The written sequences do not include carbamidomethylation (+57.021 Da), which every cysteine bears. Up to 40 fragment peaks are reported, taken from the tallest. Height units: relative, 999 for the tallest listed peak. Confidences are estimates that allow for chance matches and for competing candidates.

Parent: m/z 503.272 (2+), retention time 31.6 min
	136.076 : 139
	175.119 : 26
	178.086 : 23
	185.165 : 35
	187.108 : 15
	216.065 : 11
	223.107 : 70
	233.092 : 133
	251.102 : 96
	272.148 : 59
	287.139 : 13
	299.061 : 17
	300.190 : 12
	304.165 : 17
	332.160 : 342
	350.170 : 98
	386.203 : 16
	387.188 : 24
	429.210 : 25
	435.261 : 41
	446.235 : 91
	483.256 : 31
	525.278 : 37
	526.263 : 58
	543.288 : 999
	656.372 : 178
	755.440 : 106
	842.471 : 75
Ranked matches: {"YSVIPPSSR": "99%"}
Mods: none
Elemental formula: C45H72N12O14
Calculated mass: 1004.5291 Da
Explained intensity: 92%
From protein: Zinc finger MYM-type protein 5 (ZMYM5, Q9UJ78)
Order not fixed by the main ion series: P6-S8
What each peak is: immonium Y 136.076 | y_1 175.119 | int SV 187.108 | a_2 223.107 | b_2-H2O 233.092 | b_2 251.102 | y_5++ 272.148 | int SVI 300.190 | b_3-H2O 332.160 | b_3 350.170 | y_4-NH3 429.210 | y_4 446.235 | y_5-H2O 525.278 | y_5-NH3 526.263 | y_5 543.288 | y_6 656.372 | y_7 755.440 | y_8 842.471

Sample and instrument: The sample was sourced from Homo sapiens. Fragmentation type: HCD.